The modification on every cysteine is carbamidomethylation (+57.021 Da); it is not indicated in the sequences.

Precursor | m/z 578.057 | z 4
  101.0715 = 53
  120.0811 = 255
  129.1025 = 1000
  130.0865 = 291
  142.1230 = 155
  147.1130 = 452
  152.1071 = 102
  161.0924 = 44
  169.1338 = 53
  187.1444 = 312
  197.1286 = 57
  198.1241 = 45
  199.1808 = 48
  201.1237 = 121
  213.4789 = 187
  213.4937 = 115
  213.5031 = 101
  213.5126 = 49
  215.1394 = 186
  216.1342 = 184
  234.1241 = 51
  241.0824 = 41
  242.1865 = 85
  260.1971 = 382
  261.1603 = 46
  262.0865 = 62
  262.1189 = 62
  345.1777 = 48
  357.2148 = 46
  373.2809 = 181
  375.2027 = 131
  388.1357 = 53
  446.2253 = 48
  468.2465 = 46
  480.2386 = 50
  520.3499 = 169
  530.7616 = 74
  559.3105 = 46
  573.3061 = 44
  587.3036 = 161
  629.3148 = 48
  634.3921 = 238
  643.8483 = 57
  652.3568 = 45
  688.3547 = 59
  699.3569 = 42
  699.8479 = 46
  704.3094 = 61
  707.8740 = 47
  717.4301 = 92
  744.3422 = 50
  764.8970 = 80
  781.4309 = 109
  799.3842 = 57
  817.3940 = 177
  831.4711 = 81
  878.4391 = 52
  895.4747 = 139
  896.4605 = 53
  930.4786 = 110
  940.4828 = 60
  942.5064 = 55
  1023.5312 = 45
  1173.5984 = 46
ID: LTSKEEELKDIQNM(+15.99)NFLLK 99%
Chemical formula: C101H169N25O34S
Monoisotopic mass: 2308.1984 Da
Bond coverage: 15 of 18
Source protein: Kinectin (KTN1, Q86UP2)
Residues: 630-648
Species: Homo sapiens
Neutral mass: 2308.199 Da
Stretches of unproven order: L1-T2, S3-K4, K9-D10
Interpreted peaks: imm. Q at 101.0715; imm. F at 120.0811; y1-H2O at 129.1025; y1-NH3 at 130.0865; y1 at 147.1130; y3²⁺ at 187.1444; b2-H2O at 197.1286; int. SK-H2O at 198.1241; b2 at 215.1394; int. SK at 216.1342; int. NF-CO at 234.1241; y2-H2O at 242.1865; y2 at 260.1971; int. FL at 261.1603; int. NM(+15.99) at 262.0865; int. NF at 262.1189; int. SKE at 345.1777; int. LKD at 357.2148; y3 at 373.2809; int. NFL at 375.2027; int. EEE at 388.1357; int. TSKE at 446.2253; y4 at 520.3499; b5 at 559.3105; b10²⁺ at 587.3036; y5 at 634.3921; b11²⁺ at 643.8483; b6 at 688.3547; b12-NH3²⁺ at 699.3569; b12²⁺ at 707.8740; y6-CH4SO at 717.4301; b13²⁺ at 764.8970; y6 at 781.4309; b7-H2O at 799.3842; b7 at 817.3940; y7-CH4SO at 831.4711; y7-NH3 at 878.4391; y7 at 895.4747; b8 at 930.4786; y15²⁺ at 940.4828; y8 at 1023.5312; b10 at 1173.5984

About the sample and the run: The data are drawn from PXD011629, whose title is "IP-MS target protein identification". Monoclonal antibodies were used to immunoprecipitate their target proteins from cell culture extracts, maize or zebrafish tissue lysates. The specific bands, identified by comparison with a negative antibody control on SDS-PAGE and Western blot, were excised and analysed by LC-MS/MS to identify the antigen. The sample: material: SDS-PAGE gel band of immunoprecipitate; treatment: immunoprecipitation with monoclonal antibody; extract: antibody pull-down, in-gel digest. The proteins underwent trypsin digestion. The peptide ions were fragmented by HCD.